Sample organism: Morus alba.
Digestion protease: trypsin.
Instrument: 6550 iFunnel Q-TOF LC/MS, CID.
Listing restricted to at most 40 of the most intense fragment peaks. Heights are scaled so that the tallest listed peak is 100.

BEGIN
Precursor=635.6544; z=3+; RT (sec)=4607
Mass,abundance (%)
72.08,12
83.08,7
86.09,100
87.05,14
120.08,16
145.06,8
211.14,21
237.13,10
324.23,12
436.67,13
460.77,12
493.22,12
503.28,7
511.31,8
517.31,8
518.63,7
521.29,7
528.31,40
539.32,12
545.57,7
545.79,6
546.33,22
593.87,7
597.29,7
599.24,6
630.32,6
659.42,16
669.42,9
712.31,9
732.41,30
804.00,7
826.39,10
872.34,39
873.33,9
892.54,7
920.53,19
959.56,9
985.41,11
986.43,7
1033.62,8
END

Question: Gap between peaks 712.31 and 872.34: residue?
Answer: Gap of 160.03 observed, consistent with residue mass 160.03 for cysteine (C) with carbamidomethylation.

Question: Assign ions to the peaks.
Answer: 597.29: y4, 712.31: y5 +D, 872.34: y6 +C[Carbamidomethyl], 436.67: y6++, 985.41: y7 +I, 493.22: y7++, 237.13: b2 +VH, 546.33: b5 +PLV, 659.42: b6 +I, 920.53: b8 +FN, 460.77: b8++, 1033.62: b9 +I, 517.31: b9++, 826.39: y13-NH3++, 892.54: a8, 72.08: V immonium, 86.09: L/I immonium, 87.05: N immonium, 120.08: F immonium

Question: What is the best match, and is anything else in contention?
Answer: VHPLVIFNIC[Carbamidomethyl]DC[Carbamidomethyl]YVR, 99%

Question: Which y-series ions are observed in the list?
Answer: y4, y5, y6 and y7.

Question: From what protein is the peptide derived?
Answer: Eukaryotic translation initiation factor 3 subunit F (L484_026379, W9RL72, Morus notabilis), residues 19 to 33.

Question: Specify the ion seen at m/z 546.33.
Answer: m/z 546.33 represents b5, namely the first 5 residues (VHPLV), charge 1+.

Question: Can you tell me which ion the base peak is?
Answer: You are looking at L/I immonium at m/z 86.09, which corresponds to the immonium ion of leucine or isoleucine.